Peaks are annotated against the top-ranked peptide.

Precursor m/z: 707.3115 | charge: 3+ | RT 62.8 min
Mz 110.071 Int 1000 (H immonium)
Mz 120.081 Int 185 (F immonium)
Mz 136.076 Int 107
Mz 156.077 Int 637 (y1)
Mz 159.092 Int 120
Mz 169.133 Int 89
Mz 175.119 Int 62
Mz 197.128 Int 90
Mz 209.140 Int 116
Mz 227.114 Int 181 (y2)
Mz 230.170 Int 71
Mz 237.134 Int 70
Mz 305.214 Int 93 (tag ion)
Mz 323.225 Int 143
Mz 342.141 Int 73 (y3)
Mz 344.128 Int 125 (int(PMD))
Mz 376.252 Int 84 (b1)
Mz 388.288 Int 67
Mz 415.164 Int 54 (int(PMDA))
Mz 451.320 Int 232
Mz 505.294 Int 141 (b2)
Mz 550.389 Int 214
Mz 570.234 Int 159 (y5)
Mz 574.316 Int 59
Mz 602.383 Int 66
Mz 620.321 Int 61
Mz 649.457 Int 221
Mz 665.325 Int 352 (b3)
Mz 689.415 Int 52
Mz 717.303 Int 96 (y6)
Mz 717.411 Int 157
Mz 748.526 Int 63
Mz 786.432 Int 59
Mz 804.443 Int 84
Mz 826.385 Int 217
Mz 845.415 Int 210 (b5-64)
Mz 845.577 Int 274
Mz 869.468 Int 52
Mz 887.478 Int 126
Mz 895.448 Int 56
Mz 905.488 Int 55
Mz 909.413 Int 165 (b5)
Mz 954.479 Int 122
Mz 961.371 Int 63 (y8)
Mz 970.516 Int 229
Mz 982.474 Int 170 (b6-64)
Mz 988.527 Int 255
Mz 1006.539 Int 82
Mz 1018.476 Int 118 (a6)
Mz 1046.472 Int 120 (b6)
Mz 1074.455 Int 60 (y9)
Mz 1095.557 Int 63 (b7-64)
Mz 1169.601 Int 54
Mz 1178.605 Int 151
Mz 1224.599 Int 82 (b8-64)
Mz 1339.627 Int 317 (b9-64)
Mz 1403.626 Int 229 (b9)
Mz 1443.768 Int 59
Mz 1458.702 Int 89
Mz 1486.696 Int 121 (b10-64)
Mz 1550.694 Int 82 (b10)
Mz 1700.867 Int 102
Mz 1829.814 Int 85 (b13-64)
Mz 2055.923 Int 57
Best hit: [TMTpro]-AEC[Carbamidomethyl]PM[Oxidation]HLEDFPMDAH
Certainty: high
Runners-up: [TMTpro]-AEC[Carbamidomethyl]P[Oxidation]MHLEDFPMDAH - very low
Positional isomers that this scan does not fully resolve.
PTMs: a TMTpro tag on the N-terminus, carbamidomethylation on C3 and oxidation on M5; Calculated mass: 2118.9134 Da; Precursor error: -0.3 ppm; Cleavages seen: 11 of 14; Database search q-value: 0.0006; Measured neutral mass: 2118.913 Da; Cleavage: one end was not made by the enzyme; Order not fixed by the main ion series: P4-M5, E8-D9, P11-M12

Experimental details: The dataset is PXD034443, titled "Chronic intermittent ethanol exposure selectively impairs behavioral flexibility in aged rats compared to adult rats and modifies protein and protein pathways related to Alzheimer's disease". Sample source (organism): Rattus norvegicus. The sample: material: hippocampus; time: young adult (8 weeks old at start); tmt mix: ethanol gavage and water gavage rats; fraction: 7. The peptides come from proteins digested with trypsin. Run on Q Exactive HF.